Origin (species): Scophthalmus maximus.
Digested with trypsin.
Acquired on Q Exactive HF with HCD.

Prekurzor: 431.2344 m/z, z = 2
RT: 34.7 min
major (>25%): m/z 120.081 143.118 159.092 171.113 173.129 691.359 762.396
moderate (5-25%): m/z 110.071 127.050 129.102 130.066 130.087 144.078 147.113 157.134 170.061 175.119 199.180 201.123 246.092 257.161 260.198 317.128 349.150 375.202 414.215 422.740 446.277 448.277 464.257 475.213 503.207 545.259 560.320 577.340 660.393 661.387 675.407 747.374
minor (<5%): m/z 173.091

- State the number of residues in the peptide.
  Number of residues: 7.

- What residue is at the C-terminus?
  It is lysine (K).

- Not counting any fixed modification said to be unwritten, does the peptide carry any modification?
  None to report.

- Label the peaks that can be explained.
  {"147.113": "y1", "260.198": "y2", "446.277": "y3", "560.320": "y4", "691.359": "y5", "762.396": "y6", "171.113": "b2", "129.102": "y1-H2O", "130.087": "y1-NH3", "143.118": "a2", "246.092": "internal MN", "317.128": "internal AMN", "414.215": "internal NWL", "503.207": "internal AMNW", "545.259": "internal MNWL", "159.092": "imm W"}

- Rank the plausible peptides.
  VAMNWLK
Probability: 99%